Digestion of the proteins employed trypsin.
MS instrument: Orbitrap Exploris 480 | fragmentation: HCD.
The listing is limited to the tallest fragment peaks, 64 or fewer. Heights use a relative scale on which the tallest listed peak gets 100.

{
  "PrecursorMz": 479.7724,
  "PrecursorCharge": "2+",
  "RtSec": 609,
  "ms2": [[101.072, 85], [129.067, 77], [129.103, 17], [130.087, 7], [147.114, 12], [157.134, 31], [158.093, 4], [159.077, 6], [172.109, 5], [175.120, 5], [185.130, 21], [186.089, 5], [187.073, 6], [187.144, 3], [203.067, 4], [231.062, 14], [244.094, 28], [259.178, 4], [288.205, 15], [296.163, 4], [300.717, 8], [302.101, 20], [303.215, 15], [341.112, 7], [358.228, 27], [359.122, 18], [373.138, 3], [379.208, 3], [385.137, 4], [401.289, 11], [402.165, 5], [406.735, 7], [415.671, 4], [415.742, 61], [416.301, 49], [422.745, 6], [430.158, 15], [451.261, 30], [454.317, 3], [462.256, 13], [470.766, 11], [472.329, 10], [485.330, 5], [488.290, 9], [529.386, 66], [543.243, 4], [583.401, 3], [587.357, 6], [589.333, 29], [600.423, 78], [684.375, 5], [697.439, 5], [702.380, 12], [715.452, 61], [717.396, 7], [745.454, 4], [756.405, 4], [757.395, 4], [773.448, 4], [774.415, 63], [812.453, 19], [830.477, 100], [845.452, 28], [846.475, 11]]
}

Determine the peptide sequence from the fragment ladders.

The precursor has m/z 479.7724 and charge 2+, which gives a neutral mass of 957.530 Da.

y fragments, read from the C-terminus, starting with one water and one proton (19.018):
y1 147.114: +128.096 = K
y2 303.215: +156.101 = R
y3 416.301: +113.086 = L/I
y4 529.386: +113.085 = L/I
y5 600.423: +71.037 = A
y6 715.452: +115.029 = D
y7 830.477: +115.025 = D
Delta (MH+ - last y): 128.06 = possibly Q, or A + G

The b series is read from the N-terminus and starts from a proton (1.007):
b 129.067: +128.060 = possibly Q, or A + G
b 244.094: +115.027 = D
b 359.122: +115.028 = D
b 430.158: +71.036 = A
b 543.243: +113.085 = L/I
Going from the last b ion to the whole peptide (MH+ minus water): 397.28 = a gap (residues unknown)

That gives [gap 128.060]DDALLRK; these steps do not settle the rest. I and L are not distinguished.

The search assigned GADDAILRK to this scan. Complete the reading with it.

128.060 = GA (calculated 128.059)
The whole peptide comes to 957.524 Da, against 957.530 measured.

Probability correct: 0.99
Peak identities:
101.07: a2
129.07: b2
129.10: y1-H2O
130.09: y1-NH3
147.11: y1
157.13: internal AI-CO
159.08: internal AD-CO
185.13: internal AI
187.07: internal AD
203.07: internal DD-CO
231.06: internal DD
244.09: b3
300.72: y5++
302.10: internal ADD
303.22: y2
341.11: b4-H2O
358.23: y6++
359.12: b4
373.14: internal ADDA
402.17: a5
406.74: y7-H2O++
415.74: y7++
416.30: y3
430.16: b5
451.26: y8++
454.32: internal AILR
470.77: p-H2O++
529.39: y4
543.24: b6
583.40: y5-NH3
600.42: y5
697.44: y6-H2O
715.45: y6
830.48: y7